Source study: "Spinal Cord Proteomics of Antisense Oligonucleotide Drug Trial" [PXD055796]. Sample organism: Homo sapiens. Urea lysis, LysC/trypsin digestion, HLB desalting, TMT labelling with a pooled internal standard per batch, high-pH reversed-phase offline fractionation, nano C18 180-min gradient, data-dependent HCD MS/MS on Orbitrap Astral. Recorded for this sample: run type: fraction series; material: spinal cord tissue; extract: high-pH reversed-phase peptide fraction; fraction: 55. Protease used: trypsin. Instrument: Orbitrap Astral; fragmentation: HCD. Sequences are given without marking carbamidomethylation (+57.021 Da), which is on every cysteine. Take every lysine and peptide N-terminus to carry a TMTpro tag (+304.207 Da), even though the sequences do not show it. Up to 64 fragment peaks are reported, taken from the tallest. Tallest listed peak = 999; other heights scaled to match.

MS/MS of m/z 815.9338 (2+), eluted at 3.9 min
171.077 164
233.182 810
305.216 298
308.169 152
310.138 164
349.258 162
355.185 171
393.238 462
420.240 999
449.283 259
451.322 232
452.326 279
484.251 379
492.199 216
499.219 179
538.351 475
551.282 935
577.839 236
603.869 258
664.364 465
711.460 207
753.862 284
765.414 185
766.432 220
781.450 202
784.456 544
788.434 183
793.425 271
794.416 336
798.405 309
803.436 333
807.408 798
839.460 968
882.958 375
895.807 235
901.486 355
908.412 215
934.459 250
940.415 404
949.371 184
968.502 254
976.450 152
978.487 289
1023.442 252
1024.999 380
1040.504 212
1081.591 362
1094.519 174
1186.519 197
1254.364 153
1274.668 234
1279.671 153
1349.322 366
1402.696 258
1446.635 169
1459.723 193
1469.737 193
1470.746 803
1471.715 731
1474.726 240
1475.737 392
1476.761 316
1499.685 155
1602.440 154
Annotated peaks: 451.322 is y1 +K, 538.351 is y2 +S, 484.251 is y6++, 420.240 is b1 +D, 551.282 is b2 +M, 664.364 is b3 +L, 978.487 is b6 +EGQ, 807.408 is parent-NH3++, 305.216 is intact tag
Possible identities:
1. DMLEGQDSK: 0.99
Molecular formula: C56[13C]14H117N13[15N]4O24S
Error: +0.1 ppm
Intensity explained: 23%
Backbone bonds with an ion: 6 of 8
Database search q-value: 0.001
Source protein: WD repeat-containing protein 37 (WDR37, Q9Y2I8)
Protein positions: 41-49
Neutral mass: 1629.853 Da